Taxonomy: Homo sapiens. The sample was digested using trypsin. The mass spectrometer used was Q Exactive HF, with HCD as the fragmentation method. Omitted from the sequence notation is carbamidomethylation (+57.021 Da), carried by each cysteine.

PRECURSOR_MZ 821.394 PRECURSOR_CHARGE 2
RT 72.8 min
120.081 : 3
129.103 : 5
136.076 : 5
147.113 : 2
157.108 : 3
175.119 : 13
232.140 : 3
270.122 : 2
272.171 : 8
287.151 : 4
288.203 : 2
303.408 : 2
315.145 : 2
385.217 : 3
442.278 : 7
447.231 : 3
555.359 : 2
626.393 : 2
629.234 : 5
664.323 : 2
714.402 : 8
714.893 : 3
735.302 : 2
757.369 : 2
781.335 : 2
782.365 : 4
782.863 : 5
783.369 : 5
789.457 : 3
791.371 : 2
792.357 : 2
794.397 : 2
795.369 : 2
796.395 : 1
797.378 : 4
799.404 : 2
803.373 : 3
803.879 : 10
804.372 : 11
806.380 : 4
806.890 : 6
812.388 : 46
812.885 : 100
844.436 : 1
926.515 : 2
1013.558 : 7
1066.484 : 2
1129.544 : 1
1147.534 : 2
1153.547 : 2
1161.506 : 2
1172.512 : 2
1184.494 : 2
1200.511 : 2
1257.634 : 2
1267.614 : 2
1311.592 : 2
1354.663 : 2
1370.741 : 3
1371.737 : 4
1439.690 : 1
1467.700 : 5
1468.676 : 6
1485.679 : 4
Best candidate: QWYESHYALPLGR with a sodium ion in place of a proton (+21.982 Da); the site is not settled
Posterior probability: 90%
Could also be: n/a
Protein: Small ribosomal subunit protein eS8 (RPS8, P62241)
Position in protein: 111-123
Neutral mass: 1640.773 Da
Peak annotations: 136.076 immonium Y, 157.108 y1-H2O+, 175.119 y1+, 232.140 y2+, 287.151 a2+, 315.145 b2+, 442.278 y4+, 555.359 y5+, 626.393 y6+, 629.234 b4+, 664.323 y11++, 757.369 y12++, 789.457 y7+, 812.388 precursor-H2O++, 812.885 precursor-NH3++, 926.515 y8+, 1013.558 y9+, 1147.534 y10-NH3+, 1172.512 a9+, 1200.511 b9+